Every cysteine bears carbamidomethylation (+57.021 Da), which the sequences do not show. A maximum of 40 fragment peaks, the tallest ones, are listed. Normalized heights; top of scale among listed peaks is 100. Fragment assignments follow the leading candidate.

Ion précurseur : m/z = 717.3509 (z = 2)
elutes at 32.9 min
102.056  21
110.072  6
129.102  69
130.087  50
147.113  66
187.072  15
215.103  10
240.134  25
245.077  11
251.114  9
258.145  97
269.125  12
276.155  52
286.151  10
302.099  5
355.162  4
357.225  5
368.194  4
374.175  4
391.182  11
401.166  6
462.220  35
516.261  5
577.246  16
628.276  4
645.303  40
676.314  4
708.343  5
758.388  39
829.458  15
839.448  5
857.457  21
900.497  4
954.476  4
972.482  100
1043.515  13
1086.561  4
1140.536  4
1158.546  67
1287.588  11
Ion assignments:
- 102.056: a1
- 129.102: y1-H2O
- 130.087: y1-NH3
- 147.113: y1
- 187.072: internal DA
- 215.103: internal VD
- 245.077: internal DE
- 258.145: y2-H2O
- 269.125: b2-NH3
- 276.155: y2
- 286.151: b2
- 302.099: internal DAD
- 357.225: a3
- 368.194: b3-NH3
- 374.175: internal MEI
- 391.182: y3
- 401.166: internal VDAD
- 462.220: y4
- 516.261: b4
- 577.246: y5
- 628.276: b5-NH3
- 645.303: b5
- 676.314: y6
- 708.343: precursor-H2O^2
- 758.388: b6
- 829.458: a7
- 839.448: b7-H2O
- 857.457: b7
- 954.476: b8-H2O
- 972.482: b8
- 1043.515: b9
- 1140.536: b10-H2O
- 1158.546: b10
- 1287.588: b11
Possible peptides: {"ERVMEIVDADEK": "high"}
Mass error: +0.3 ppm
Intensity explained: 94%
Bonds covered: 9 of 11
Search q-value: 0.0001
Observed mass: 1432.687 Da
Order not shown by the fragments: E1-R2, V3-M4

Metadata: The sample analysed here came from Mus musculus. The study measures protein turnover and expression of intestinal epithelial cell proteins in mice by in vivo stable isotope labelling over time. Five intestinal segments are compared, and germ-free mice are compared with conventionally raised mice. Sample conditions: fraction: SAX fraction pH 3. Proteins were subjected to digestion with trypsin. Spectra were acquired by HCD fragmentation.